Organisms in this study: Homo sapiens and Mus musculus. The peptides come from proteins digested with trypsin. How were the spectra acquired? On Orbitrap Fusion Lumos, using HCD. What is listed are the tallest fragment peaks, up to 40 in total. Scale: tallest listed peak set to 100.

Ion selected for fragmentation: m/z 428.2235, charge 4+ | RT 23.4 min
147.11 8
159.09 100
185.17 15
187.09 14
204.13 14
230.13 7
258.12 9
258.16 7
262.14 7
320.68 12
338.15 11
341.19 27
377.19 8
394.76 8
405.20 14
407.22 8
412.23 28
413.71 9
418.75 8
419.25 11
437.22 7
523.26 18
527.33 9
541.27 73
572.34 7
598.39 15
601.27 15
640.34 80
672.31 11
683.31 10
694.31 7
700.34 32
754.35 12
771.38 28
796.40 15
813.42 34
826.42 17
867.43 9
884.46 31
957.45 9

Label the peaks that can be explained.
* 159.09 = immonium W
* 640.34 = y6
* 541.27 = y5
* 813.42 = b8
* 884.46 = b9
* 412.23 = y4
* 341.19 = y3
* 523.26 = y5-H2O
* 826.42 = y7
* 185.17 = a2
* 796.40 = b8-NH3
* 204.13 = y2
* 405.20 = y7-NH3++
* 320.68 = y6++
* 338.15 = EAH internal
* 258.12 = AW internal
* 867.43 = b9-NH3
* 413.71 = y7++
* 527.33 = b5
* 147.11 = y1
* 407.22 = b8++
* 262.14 = y5-H2O++
* 437.22 = VEAH internal
* 230.13 = AW-CO internal

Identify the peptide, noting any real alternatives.
IVRASNGDAWVEAHGK (99%)